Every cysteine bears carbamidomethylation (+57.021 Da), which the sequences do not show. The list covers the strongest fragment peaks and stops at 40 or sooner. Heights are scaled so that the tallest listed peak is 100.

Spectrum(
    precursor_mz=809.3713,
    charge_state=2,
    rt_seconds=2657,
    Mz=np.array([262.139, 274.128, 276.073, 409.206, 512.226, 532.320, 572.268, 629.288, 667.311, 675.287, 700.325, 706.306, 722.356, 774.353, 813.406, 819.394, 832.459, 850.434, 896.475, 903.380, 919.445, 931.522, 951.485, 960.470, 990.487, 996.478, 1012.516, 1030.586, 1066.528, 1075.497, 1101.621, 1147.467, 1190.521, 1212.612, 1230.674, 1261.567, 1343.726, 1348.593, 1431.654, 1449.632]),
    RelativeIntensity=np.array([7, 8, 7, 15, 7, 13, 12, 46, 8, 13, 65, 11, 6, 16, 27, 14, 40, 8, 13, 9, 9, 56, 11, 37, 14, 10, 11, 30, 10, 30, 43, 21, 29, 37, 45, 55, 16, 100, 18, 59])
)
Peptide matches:
* APTSADDFIAGYFDK, 99%
Monoisotopic mass: 1616.7359 Da
Bond coverage: 12 of 14
Precursor neutral mass: 1616.728 Da
Order not shown by the fragments: A1-P2, D14-K15
Fragment annotation:
  262.139 y2
  409.206 y3
  572.268 y4
  629.288 y5
  700.325 y6
  813.406 y7
  960.470 y8
  1075.497 y9
  1190.521 y10
  1261.567 y11
  1348.593 y12
  1449.632 y13
  1431.654 y13-H2O

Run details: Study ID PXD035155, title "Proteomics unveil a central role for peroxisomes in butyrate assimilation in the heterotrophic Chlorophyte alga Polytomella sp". Sample source (organism): Polytomella sp. SAG 198.80. Sample details: strain: SAG 198.80; material: cells; medium: HAP medium with acetate (1 gC/L); time: exponential growth phase. Digestion of the proteins employed trypsin. Measurements were performed with Q Exactive HF as the instrument.